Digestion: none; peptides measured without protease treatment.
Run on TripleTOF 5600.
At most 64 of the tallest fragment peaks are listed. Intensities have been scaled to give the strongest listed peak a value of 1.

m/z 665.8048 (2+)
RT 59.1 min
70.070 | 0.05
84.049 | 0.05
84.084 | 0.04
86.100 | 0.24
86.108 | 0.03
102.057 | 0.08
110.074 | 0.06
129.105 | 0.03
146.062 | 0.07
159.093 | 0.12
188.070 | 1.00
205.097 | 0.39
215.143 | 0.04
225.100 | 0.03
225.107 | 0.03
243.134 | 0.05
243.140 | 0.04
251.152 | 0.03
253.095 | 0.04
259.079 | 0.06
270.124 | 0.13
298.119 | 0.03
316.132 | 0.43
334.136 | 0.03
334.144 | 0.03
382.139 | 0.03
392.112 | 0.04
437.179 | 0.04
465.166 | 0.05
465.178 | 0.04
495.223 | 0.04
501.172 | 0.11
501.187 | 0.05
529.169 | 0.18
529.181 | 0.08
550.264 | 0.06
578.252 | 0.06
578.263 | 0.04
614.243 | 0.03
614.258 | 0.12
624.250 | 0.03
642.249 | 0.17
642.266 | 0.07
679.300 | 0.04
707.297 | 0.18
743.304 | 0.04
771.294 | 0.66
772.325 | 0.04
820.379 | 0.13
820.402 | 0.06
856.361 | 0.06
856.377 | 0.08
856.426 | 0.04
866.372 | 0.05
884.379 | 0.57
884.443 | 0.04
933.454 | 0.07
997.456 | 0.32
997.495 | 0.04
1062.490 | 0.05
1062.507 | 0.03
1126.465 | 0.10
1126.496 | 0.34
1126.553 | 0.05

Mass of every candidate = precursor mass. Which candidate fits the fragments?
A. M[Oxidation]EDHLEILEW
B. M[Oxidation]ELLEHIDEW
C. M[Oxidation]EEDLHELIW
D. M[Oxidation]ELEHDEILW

Choose A, M[Oxidation]EDHLEILEW. Ion types: b and y; matched: 9 for A, 4 for B, 3 for C and 3 for D.

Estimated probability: 99%
Annotated peaks: 771.294 is b6, 884.379 is b7, 316.132 is y2-H2O, 205.097 is y1, 1126.496 is b9, 997.456 is b8, 707.297 is b6-CH4SO, 529.169 is b4, 642.249 is b5, 820.379 is b7-CH4SO, 614.258 is a5, 159.093 is Imm-W, 501.172 is a4, 856.377 is a7, 259.079 is b2-H2O, 578.252 is b5-CH4SO, 110.074 is Imm-H, 243.134 is int LE, 866.372 is b7-H2O, 743.304 is a6, 392.112 is b3, 334.136 is y2, 1062.507 is b9-CH4SO, 624.250 is b5-H2O